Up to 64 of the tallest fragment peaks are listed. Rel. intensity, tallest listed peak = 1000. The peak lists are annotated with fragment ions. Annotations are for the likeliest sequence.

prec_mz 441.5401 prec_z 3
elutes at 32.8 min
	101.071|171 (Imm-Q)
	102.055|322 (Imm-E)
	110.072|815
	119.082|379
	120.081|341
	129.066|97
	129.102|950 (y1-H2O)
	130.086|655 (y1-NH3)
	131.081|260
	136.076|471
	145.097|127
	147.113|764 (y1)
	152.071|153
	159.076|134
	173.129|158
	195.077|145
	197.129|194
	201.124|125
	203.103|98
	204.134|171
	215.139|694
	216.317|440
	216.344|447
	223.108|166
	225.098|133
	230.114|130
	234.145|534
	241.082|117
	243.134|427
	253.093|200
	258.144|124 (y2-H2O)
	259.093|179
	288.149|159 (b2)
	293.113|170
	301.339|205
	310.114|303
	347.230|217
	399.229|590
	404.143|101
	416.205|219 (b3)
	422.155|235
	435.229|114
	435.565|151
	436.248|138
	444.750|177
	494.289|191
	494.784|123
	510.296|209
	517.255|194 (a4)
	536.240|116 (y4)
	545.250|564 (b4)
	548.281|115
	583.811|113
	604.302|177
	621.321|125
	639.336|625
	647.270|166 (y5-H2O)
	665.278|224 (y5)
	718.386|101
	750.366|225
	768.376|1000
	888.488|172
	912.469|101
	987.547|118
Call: RMQEIEEMEK [high]
PTMs: none
Elemental formula: C53H91N15O20S2
Calculated mass: 1321.6006 Da
Cleavages seen: 6 of 9
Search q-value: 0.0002
Protein match: SRSF protein kinase 1 (Srpk1, O70551)

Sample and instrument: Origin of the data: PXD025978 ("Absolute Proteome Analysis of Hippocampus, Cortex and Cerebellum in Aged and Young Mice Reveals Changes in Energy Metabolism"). Source organism: Mus musculus. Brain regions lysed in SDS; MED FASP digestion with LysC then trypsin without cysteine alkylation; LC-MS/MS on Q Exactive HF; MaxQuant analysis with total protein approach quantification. Sample details: strain: C57BL/10J; extract: SDS lysate, MED FASP LysC and trypsin digest. The protein sample was treated with trypsin for digestion. Fragmentation by HCD; spectra measured on Q Exactive HF.